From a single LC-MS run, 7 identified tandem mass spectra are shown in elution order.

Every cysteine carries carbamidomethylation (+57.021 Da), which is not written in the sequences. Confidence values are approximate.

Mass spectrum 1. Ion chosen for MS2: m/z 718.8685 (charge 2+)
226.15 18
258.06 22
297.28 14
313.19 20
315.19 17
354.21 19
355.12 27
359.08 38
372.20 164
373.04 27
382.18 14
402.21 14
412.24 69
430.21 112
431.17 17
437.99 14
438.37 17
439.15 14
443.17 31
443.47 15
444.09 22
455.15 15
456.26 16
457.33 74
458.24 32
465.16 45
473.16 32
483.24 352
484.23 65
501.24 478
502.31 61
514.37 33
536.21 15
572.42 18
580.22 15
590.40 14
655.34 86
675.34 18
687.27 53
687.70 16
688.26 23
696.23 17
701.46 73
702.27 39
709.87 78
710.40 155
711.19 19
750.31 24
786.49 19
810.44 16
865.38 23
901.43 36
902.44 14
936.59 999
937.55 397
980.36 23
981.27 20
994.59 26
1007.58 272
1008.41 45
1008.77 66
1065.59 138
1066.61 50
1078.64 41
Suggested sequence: AGETAAPEPVAAPAGK (prob. 0.99)
Theoretical neutral mass: 1435.7307 Da | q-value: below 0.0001 | Observed mass: 1435.722 Da
Ion assignments:
226.15 18 n/a
258.06 22 n/a
297.28 14 n/a
313.19 20 n/a
315.19 17 n/a
354.21 19 n/a
355.12 27 y4-NH3
359.08 38 b4
372.20 164 y4
373.04 27 y4 isotope
382.18 14 n/a
402.21 14 n/a
412.24 69 b5-H2O
430.21 112 b5
431.17 17 b5 isotope
437.99 14 n/a
438.37 17 n/a
439.15 14 n/a
443.17 31 y5
443.47 15 n/a
444.09 22 n/a
455.15 15 n/a
456.26 16 n/a
457.33 74 n/a
458.24 32 n/a
465.16 45 n/a
473.16 32 a6
483.24 352 b6-H2O
484.23 65 n/a
501.24 478 b6
502.31 61 b6 isotope
514.37 33 y6
536.21 15 n/a
572.42 18 n/a
580.22 15 n/a
590.40 14 n/a
655.34 86 y14++
675.34 18 n/a
687.27 53 n/a
687.70 16 n/a
688.26 23 n/a
696.23 17 n/a
701.46 73 n/a
702.27 39 n/a
709.87 78 precursor-H2O++
710.40 155 y8
711.19 19 n/a
750.31 24 n/a
786.49 19 n/a
810.44 16 n/a
865.38 23 n/a
901.43 36 n/a
902.44 14 n/a
936.59 999 y10
937.55 397 y10 isotope
980.36 23 n/a
981.27 20 n/a
994.59 26 b11
1007.58 272 y11
1008.41 45 y11 isotope
1008.77 66 n/a
1065.59 138 b12
1066.61 50 b12 isotope
1078.64 41 y12

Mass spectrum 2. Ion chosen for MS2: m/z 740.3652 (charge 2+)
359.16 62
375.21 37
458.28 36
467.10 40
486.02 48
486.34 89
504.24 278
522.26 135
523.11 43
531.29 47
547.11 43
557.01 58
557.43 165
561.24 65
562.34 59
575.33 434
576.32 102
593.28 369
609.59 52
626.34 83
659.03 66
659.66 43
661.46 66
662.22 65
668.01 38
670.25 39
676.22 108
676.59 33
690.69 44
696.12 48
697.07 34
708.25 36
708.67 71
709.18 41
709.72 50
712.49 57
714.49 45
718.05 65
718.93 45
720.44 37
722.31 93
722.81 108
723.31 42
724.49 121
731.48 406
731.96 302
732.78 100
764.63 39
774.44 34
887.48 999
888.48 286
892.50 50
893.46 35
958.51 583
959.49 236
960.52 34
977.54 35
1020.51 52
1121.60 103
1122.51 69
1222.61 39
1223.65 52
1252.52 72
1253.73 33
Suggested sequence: GTVTYAPIDGSAAEK (prob. 0.99)
Theoretical neutral mass: 1478.7253 Da | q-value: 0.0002 | Observed mass: 1478.716 Da
Ion assignments:
359.16 62 b4
375.21 37 n/a
458.28 36 n/a
467.10 40 n/a
486.02 48 n/a
486.34 89 n/a
504.24 278 b5-H2O
522.26 135 b5
523.11 43 b5 isotope
531.29 47 n/a
547.11 43 n/a
557.01 58 n/a
557.43 165 n/a
561.24 65 n/a
562.34 59 y6
575.33 434 b6-H2O
576.32 102 b6-H2O isotope
593.28 369 b6
609.59 52 n/a
626.34 83 n/a
659.03 66 n/a
659.66 43 n/a
661.46 66 y13++
662.22 65 n/a
668.01 38 n/a
670.25 39 n/a
676.22 108 n/a
676.59 33 n/a
690.69 44 n/a
696.12 48 n/a
697.07 34 n/a
708.25 36 n/a
708.67 71 n/a
709.18 41 n/a
709.72 50 n/a
712.49 57 n/a
714.49 45 n/a
718.05 65 n/a
718.93 45 n/a
720.44 37 n/a
722.31 93 n/a
722.81 108 n/a
723.31 42 n/a
724.49 121 n/a
731.48 406 precursor-H2O++
731.96 302 n/a
732.78 100 n/a
764.63 39 n/a
774.44 34 n/a
887.48 999 y9
888.48 286 y9 isotope
892.50 50 n/a
893.46 35 n/a
958.51 583 y10
959.49 236 y10 isotope
960.52 34 n/a
977.54 35 n/a
1020.51 52 n/a
1121.60 103 y11
1122.51 69 y11 isotope
1222.61 39 y12
1223.65 52 n/a
1252.52 72 n/a
1253.73 33 n/a

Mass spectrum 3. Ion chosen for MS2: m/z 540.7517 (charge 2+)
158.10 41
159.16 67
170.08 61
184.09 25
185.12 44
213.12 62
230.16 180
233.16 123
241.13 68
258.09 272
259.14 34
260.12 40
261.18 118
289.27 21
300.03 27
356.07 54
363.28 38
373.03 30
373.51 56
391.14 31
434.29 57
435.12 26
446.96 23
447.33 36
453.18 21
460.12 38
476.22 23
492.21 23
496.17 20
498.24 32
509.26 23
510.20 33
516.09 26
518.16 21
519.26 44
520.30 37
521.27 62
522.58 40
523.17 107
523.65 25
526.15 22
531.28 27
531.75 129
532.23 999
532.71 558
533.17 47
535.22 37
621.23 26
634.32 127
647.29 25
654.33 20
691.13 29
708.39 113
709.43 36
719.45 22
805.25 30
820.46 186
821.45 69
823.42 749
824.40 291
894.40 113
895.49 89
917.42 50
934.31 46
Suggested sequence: WADSTEMLK (prob. 0.99)
Theoretical neutral mass: 1079.4957 Da | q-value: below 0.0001 | Observed mass: 1079.489 Da
Ion assignments:
158.10 41 n/a
159.16 67 n/a
170.08 61 n/a
184.09 25 n/a
185.12 44 n/a
213.12 62 n/a
230.16 180 a2
233.16 123 n/a
241.13 68 n/a
258.09 272 b2
259.14 34 n/a
260.12 40 y2
261.18 118 n/a
289.27 21 n/a
300.03 27 n/a
356.07 54 n/a
363.28 38 n/a
373.03 30 b3
373.51 56 n/a
391.14 31 y3
434.29 57 n/a
435.12 26 n/a
446.96 23 n/a
447.33 36 n/a
453.18 21 n/a
460.12 38 b4
476.22 23 n/a
492.21 23 n/a
496.17 20 n/a
498.24 32 n/a
509.26 23 n/a
510.20 33 n/a
516.09 26 n/a
518.16 21 n/a
519.26 44 n/a
520.30 37 n/a
521.27 62 n/a
522.58 40 n/a
523.17 107 n/a
523.65 25 n/a
526.15 22 n/a
531.28 27 n/a
531.75 129 n/a
532.23 999 precursor-H2O++
532.71 558 precursor-NH3++
533.17 47 n/a
535.22 37 n/a
621.23 26 y5
634.32 127 n/a
647.29 25 n/a
654.33 20 n/a
691.13 29 n/a
708.39 113 y6
709.43 36 y6 isotope
719.45 22 n/a
805.25 30 n/a
820.46 186 n/a
821.45 69 n/a
823.42 749 y7
824.40 291 y7 isotope
894.40 113 y8
895.49 89 n/a
917.42 50 n/a
934.31 46 b8

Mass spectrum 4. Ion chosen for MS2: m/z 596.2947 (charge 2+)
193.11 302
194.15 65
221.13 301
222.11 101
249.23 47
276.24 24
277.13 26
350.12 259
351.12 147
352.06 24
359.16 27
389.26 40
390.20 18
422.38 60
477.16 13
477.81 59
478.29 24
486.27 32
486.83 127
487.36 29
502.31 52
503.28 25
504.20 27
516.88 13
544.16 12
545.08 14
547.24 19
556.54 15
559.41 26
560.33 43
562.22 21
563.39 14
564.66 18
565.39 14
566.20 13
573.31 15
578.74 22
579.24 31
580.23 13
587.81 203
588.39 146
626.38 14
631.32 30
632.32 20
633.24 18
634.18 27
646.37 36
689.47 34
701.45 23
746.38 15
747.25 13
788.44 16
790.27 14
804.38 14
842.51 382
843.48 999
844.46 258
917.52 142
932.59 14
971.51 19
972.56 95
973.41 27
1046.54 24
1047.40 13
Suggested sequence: GYEPDAGLLEK (prob. 0.99)
Theoretical neutral mass: 1190.5819 Da | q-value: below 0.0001 | Observed mass: 1190.575 Da
Ion assignments:
193.11 302 a2
194.15 65 n/a
221.13 301 b2
222.11 101 n/a
249.23 47 n/a
276.24 24 y2
277.13 26 n/a
350.12 259 b3
351.12 147 n/a
352.06 24 n/a
359.16 27 n/a
389.26 40 y3
390.20 18 n/a
422.38 60 n/a
477.16 13 n/a
477.81 59 n/a
478.29 24 n/a
486.27 32 y9++
486.83 127 n/a
487.36 29 n/a
502.31 52 y4
503.28 25 n/a
504.20 27 n/a
516.88 13 n/a
544.16 12 n/a
545.08 14 n/a
547.24 19 n/a
556.54 15 n/a
559.41 26 y5
560.33 43 n/a
562.22 21 b5
563.39 14 n/a
564.66 18 n/a
565.39 14 n/a
566.20 13 n/a
573.31 15 n/a
578.74 22 n/a
579.24 31 n/a
580.23 13 n/a
587.81 203 n/a
588.39 146 n/a
626.38 14 n/a
631.32 30 n/a
632.32 20 n/a
633.24 18 n/a
634.18 27 n/a
646.37 36 n/a
689.47 34 n/a
701.45 23 n/a
746.38 15 n/a
747.25 13 n/a
788.44 16 n/a
790.27 14 n/a
804.38 14 n/a
842.51 382 y8
843.48 999 n/a
844.46 258 n/a
917.52 142 n/a
932.59 14 n/a
971.51 19 n/a
972.56 95 n/a
973.41 27 n/a
1046.54 24 n/a
1047.40 13 n/a

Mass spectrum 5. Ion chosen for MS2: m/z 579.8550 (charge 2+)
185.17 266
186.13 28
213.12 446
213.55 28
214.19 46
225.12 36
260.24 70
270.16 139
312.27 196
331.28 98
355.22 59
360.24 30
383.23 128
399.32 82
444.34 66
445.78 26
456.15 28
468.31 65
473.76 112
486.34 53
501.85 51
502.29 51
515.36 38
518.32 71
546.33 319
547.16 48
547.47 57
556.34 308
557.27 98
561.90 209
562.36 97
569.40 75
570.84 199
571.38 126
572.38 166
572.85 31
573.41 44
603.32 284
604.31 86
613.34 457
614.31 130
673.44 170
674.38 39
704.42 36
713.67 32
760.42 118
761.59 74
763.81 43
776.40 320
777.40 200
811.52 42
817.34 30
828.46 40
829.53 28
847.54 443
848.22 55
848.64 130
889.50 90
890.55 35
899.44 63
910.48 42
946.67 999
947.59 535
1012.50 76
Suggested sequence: VIVSSTGALALK (prob. 0.99)
Theoretical neutral mass: 1157.7020 Da | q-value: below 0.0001 | Observed mass: 1157.695 Da
Ion assignments:
185.17 266 a2
186.13 28 n/a
213.12 446 b2
213.55 28 n/a
214.19 46 n/a
225.12 36 n/a
260.24 70 y2
270.16 139 n/a
312.27 196 b3
331.28 98 y3
355.22 59 n/a
360.24 30 n/a
383.23 128 n/a
399.32 82 b4
444.34 66 y4
445.78 26 n/a
456.15 28 n/a
468.31 65 b5-H2O
473.76 112 y10++
486.34 53 b5
501.85 51 n/a
502.29 51 n/a
515.36 38 y5
518.32 71 n/a
546.33 319 n/a
547.16 48 n/a
547.47 57 n/a
556.34 308 n/a
557.27 98 n/a
561.90 209 n/a
562.36 97 n/a
569.40 75 b6-H2O
570.84 199 precursor-H2O++
571.38 126 n/a
572.38 166 y6
572.85 31 n/a
573.41 44 n/a
603.32 284 n/a
604.31 86 n/a
613.34 457 n/a
614.31 130 n/a
673.44 170 y7
674.38 39 y7 isotope
704.42 36 n/a
713.67 32 n/a
760.42 118 y8
761.59 74 y8 isotope
763.81 43 n/a
776.40 320 n/a
777.40 200 n/a
811.52 42 n/a
817.34 30 n/a
828.46 40 b9
829.53 28 n/a
847.54 443 y9
848.22 55 n/a
848.64 130 n/a
889.50 90 n/a
890.55 35 n/a
899.44 63 b10
910.48 42 n/a
946.67 999 y10
947.59 535 y10 isotope
1012.50 76 b11

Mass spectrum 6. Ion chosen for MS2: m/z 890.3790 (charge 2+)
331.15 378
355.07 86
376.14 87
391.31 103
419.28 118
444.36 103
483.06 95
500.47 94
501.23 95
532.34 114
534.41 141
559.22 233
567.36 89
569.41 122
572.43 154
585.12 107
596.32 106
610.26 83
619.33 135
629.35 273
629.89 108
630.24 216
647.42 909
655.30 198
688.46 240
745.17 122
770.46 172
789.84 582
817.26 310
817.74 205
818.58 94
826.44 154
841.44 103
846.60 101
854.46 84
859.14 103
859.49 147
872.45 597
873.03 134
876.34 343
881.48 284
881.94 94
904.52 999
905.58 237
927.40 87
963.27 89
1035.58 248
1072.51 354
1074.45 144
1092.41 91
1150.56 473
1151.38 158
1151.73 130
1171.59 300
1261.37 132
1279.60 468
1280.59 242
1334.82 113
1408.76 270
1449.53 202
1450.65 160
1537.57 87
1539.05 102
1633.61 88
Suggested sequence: GANEEEDMSEEDIALK (prob. 0.99)
Theoretical neutral mass: 1778.7516 Da | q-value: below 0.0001 | Observed mass: 1778.743 Da
Ion assignments:
331.15 378 y3
355.07 86 b4-NH3
376.14 87 n/a
391.31 103 n/a
419.28 118 n/a
444.36 103 y4
483.06 95 n/a
500.47 94 n/a
501.23 95 b5
532.34 114 n/a
534.41 141 n/a
559.22 233 n/a
567.36 89 n/a
569.41 122 n/a
572.43 154 n/a
585.12 107 n/a
596.32 106 n/a
610.26 83 n/a
619.33 135 n/a
629.35 273 n/a
629.89 108 n/a
630.24 216 b6
647.42 909 n/a
655.30 198 n/a
688.46 240 y6
745.17 122 b7
770.46 172 n/a
789.84 582 n/a
817.26 310 n/a
817.74 205 n/a
818.58 94 n/a
826.44 154 y14++
841.44 103 n/a
846.60 101 n/a
854.46 84 n/a
859.14 103 n/a
859.49 147 n/a
872.45 597 n/a
873.03 134 n/a
876.34 343 b8
881.48 284 precursor-H2O++
881.94 94 n/a
904.52 999 y8
905.58 237 y8 isotope
927.40 87 n/a
963.27 89 b9
1035.58 248 y9
1072.51 354 n/a
1074.45 144 b10-H2O
1092.41 91 b10
1150.56 473 y10
1151.38 158 y10 isotope
1151.73 130 n/a
1171.59 300 n/a
1261.37 132 n/a
1279.60 468 y11
1280.59 242 y11 isotope
1334.82 113 n/a
1408.76 270 y12
1449.53 202 b13
1450.65 160 b13 isotope
1537.57 87 y13
1539.05 102 n/a
1633.61 88 b15

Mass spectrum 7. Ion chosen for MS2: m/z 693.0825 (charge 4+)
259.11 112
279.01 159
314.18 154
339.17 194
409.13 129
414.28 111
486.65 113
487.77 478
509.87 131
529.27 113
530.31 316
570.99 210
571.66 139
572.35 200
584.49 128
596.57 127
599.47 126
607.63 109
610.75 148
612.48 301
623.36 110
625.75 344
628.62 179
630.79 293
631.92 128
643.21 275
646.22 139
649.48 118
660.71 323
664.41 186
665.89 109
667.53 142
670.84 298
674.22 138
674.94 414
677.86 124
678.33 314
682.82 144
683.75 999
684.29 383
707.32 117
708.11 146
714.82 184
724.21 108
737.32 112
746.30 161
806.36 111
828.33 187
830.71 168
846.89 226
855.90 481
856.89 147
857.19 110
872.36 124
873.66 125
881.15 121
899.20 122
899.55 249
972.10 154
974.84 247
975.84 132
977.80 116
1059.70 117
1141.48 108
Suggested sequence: SLLTDPNCASPANPEAAHLYQTDRK (prob. 0.90)
Theoretical neutral mass: 2768.3188 Da | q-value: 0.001 | Observed mass: 2768.301 Da
Ion assignments:
259.11 112 n/a
279.01 159 n/a
314.18 154 b3
339.17 194 n/a
409.13 129 n/a
414.28 111 n/a
486.65 113 n/a
487.77 478 n/a
509.87 131 n/a
529.27 113 n/a
530.31 316 b5
570.99 210 n/a
571.66 139 n/a
572.35 200 n/a
584.49 128 n/a
596.57 127 n/a
599.47 126 n/a
607.63 109 n/a
610.75 148 n/a
612.48 301 n/a
623.36 110 n/a
625.75 344 n/a
628.62 179 n/a
630.79 293 n/a
631.92 128 n/a
643.21 275 n/a
646.22 139 n/a
649.48 118 n/a
660.71 323 n/a
664.41 186 n/a
665.89 109 n/a
667.53 142 n/a
670.84 298 n/a
674.22 138 n/a
674.94 414 n/a
677.86 124 n/a
678.33 314 n/a
682.82 144 n/a
683.75 999 n/a
684.29 383 n/a
707.32 117 n/a
708.11 146 n/a
714.82 184 y12++
724.21 108 n/a
737.32 112 n/a
746.30 161 n/a
806.36 111 n/a
828.33 187 n/a
830.71 168 n/a
846.89 226 n/a
855.90 481 n/a
856.89 147 n/a
857.19 110 n/a
872.36 124 n/a
873.66 125 n/a
881.15 121 n/a
899.20 122 n/a
899.55 249 y16++
972.10 154 n/a
974.84 247 n/a
975.84 132 n/a
977.80 116 n/a
1059.70 117 n/a
1141.48 108 n/a

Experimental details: Organism of origin: Prymnesium parvum. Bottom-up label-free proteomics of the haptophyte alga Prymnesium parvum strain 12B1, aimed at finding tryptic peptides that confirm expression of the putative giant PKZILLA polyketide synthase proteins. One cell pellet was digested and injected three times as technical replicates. Sample conditions: strain: 12B1; material: lyophilized cell pellet; extract: tryptic peptides (urea/SDS lysate). Protein digestion was performed with trypsin. Spectra were recorded on Orbitrap Fusion using CID fragmentation. Fragment masses are of low resolution, good to about 0.5 m/z.